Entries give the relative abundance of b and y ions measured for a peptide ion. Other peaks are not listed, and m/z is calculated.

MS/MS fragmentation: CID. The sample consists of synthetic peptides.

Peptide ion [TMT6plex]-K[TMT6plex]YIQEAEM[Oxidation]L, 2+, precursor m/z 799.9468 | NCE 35
496.321 5 b4^2+
560.842 37 b5^2+
587.428 11 b1
596.361 32 b6^2+
660.882 84 b7^2+
734.400 100 b8^2+
736.318 5 y6
750.491 11 b2
863.576 11 b3
991.634 16 b4
1120.677 11 b5
1191.714 11 b6
1320.756 11 b7

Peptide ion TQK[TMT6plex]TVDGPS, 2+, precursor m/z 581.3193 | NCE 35
203.103 23 y2
230.114 9 b2
260.124 14 y3
344.713 2 b4^2+
375.151 25 y4
394.247 3 b5^2+
451.761 18 b6^2+
466.766 8 y7^2+
474.219 7 y5
480.272 13 b7^2+
528.798 100 b8^2+
530.795 22 y8^2+
575.267 19 y6
587.371 10 b3
688.419 9 b4
787.488 62 b5
902.514 41 b6
932.525 13 y7
959.536 36 b7
1056.589 1 b8

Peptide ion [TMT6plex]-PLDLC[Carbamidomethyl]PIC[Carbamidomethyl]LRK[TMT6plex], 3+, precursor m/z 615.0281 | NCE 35
323.234 2 y3^2+
376.276 7 y1
440.307 4 b2
508.318 8 y6^2+
555.334 47 b3
588.333 5 y7^2+
645.461 100 y3
668.418 5 b4
702.389 9 y9^2+
734.404 3 b10^2+
758.931 5 y10^2+
828.449 10 b5
1015.628 3 y6
1038.586 2 b7

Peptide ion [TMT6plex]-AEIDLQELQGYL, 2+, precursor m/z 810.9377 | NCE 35
352.187 18 y3
480.245 36 y4
543.334 18 b3
593.329 18 y5
658.361 9 b4
722.372 55 y6
771.445 36 b5
850.430 18 y7
899.504 64 b6
1028.546 82 b7
1078.542 9 y9
1141.630 100 b8
1269.689 64 b9
1326.710 36 b10

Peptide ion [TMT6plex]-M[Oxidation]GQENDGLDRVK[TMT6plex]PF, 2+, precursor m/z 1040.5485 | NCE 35
580.853 6 y8^2+
620.397 4 y3
691.328 3 b4
695.388 2 y10^2+
719.465 3 y4
759.909 1 y11^2+
805.371 2 b5
852.449 5 y13^2+
875.566 63 y5
909.483 23 b12^2+
920.398 38 b6
958.009 9 b13^2+
977.420 3 b7
990.593 6 y6
1160.699 100 y8
1205.531 22 b9
1275.726 3 y9
1361.632 1 b10
1389.769 7 y10
1460.700 2 b11
1518.811 2 y11
1703.891 3 y13

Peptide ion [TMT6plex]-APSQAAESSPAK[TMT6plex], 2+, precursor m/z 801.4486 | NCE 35
301.207 51 b1
376.276 47 y1
447.313 4 y2
485.292 9 b3
544.366 91 y3
602.822 4 y10^2+
613.351 13 b4
631.398 31 y4
651.349 33 y11^2+
684.388 20 b5
718.430 60 y5
755.425 36 b6
847.472 20 y6
884.468 40 b7
918.509 31 y7
971.500 20 b8
989.547 29 y8
1058.532 24 b9
1117.605 11 y9
1204.637 4 y10
1226.621 16 b11
1301.690 100 y11

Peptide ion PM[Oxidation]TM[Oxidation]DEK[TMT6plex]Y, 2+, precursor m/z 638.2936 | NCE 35
245.095 29 b2
346.143 9 b3
465.726 6 y5^2+
493.179 10 b4
516.249 37 y6^2+
539.339 54 y2
547.757 100 b7^2+
589.767 25 y7^2+
608.205 64 b5
668.382 71 y3
737.248 9 b6
783.409 34 y4
930.444 18 y5
1031.492 84 y6
1178.527 2 y7

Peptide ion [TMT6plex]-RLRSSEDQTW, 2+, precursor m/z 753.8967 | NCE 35
386.271 2 b1
415.264 1 b5^2+
434.203 1 y3
479.785 10 b6^2+
537.299 100 b7^2+
601.328 5 b8^2+
651.852 11 b9^2+
655.456 2 b3
958.563 1 b6
1073.590 5 b7
1121.522 3 y9

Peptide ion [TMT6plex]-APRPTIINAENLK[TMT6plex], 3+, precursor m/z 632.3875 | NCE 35
188.642 2 y1^2+
277.684 11 b3^2+
301.207 17 b1
302.205 3 y3^2+
376.276 80 y1
398.260 2 b2
433.276 12 b6^2+
459.266 2 y6^2+
489.360 58 y2
515.808 3 y7^2+
546.840 73 b8^2+
554.361 8 b3
582.359 33 b9^2+
603.403 86 y3
622.874 3 y9^2+
646.880 83 b10^2+
651.414 9 b4
671.401 2 y10^2+
703.901 100 b11^2+
732.445 42 y4
752.462 5 b5
760.443 39 b12^2+
797.978 73 y12^2+
803.482 35 y5
865.546 9 b6
917.525 27 y6
978.630 11 b7
1030.609 9 y7
1092.673 8 b8
1143.693 2 y8
1163.710 5 b9
1292.752 6 b10
1341.794 6 y10
1406.795 3 b11
1519.879 2 b12

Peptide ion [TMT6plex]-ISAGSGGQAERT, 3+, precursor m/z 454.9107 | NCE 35
276.167 16 y2
302.656 16 y5^2+
331.167 10 y6^2+
359.678 13 y7^2+
403.194 16 y8^2+
405.209 66 y3
430.286 11 b2
431.704 7 y9^2+
467.223 3 y10^2+
476.246 100 y4
501.323 3 b3
510.739 2 y11^2+
558.345 15 b4
604.305 23 y5
622.333 28 b11^2+
645.377 21 b5
661.326 13 y6
702.398 8 b6
718.348 15 y7
759.420 8 b7

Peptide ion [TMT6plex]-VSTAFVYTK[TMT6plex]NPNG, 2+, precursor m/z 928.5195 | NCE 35
287.135 2 y3
329.239 7 b1
416.271 7 b2
430.245 14 y6^2+
517.318 7 b3
561.311 3 y8^2+
588.355 15 b4
670.364 3 y10^2+
720.888 2 y11^2+
728.434 34 b9^2+
735.424 32 b5
758.436 12 y5
764.404 5 y12^2+
785.456 100 b10^2+
834.492 45 b6
859.484 21 y6
891.004 37 b12^2+
997.556 15 b7
1022.547 34 y7
1098.603 8 b8
1121.615 16 y8
1268.684 14 y9
1339.721 7 y10
1440.768 5 y11
1455.861 4 b9
1527.800 12 y12
1569.904 4 b10

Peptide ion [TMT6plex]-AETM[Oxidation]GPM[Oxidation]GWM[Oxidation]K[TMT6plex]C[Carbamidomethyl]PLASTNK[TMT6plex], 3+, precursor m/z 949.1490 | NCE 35
678.333 100 b4
749.435 50 y5
959.572 100 y7
1084.557 100 y15^2+
1119.603 50 y8